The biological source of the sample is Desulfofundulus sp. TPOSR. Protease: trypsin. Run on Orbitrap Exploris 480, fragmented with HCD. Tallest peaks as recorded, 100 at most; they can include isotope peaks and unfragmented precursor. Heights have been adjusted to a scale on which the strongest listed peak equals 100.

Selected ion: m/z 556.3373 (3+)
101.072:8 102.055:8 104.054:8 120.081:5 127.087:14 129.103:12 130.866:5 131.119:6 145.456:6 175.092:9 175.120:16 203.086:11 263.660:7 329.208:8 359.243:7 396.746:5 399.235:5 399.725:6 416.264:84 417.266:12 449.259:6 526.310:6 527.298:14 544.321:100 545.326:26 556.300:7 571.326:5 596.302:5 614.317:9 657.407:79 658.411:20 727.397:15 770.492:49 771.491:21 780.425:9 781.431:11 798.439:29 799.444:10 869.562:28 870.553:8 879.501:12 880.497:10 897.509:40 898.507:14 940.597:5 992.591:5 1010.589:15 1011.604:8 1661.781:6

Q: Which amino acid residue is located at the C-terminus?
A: That is arginine (R).

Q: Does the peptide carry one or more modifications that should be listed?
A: No, nothing to report.

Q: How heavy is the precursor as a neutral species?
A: Neutral mass: 1665.990 Da; formula: (m/z − 1.00728) × 3.

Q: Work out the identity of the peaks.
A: imm. Q = 101.072 | a1 = 102.055 | y1 = 175.120 | y6^2 = 329.208 | y3 = 359.243 | y4-17 = 399.235 | b7^2 = 399.725 | y4 = 416.264 | y4+i = 417.266 | b8^2 = 449.259 | y5-17 = 527.298 | y5 = 544.321 | y5+i = 545.326 | b5-18 = 596.302 | b5 = 614.317 | y6 = 657.407 | y6+i = 658.411 | b6 = 727.397 | y7 = 770.492 | y7+i = 771.491 | b7-18 = 780.425 | b7 = 798.439 | b7+i = 799.444 | y8 = 869.562 | b8-18 = 879.501 | b8-18+i = 880.497 | b8 = 897.509 | b8+i = 898.507 | y9 = 940.597 | b9-18 = 992.591 | b9 = 1010.589

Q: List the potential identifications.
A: EKLENLAVLLQGALR
Certainty: 0.99
Close rivals: none close

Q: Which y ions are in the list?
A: y1, y3, y4, y5, y6, y7, y8 and y9.

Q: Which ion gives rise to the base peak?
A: The peak at m/z 544.321 belongs to y5, i.e. the last 5 residues (QGALR), charge 1+.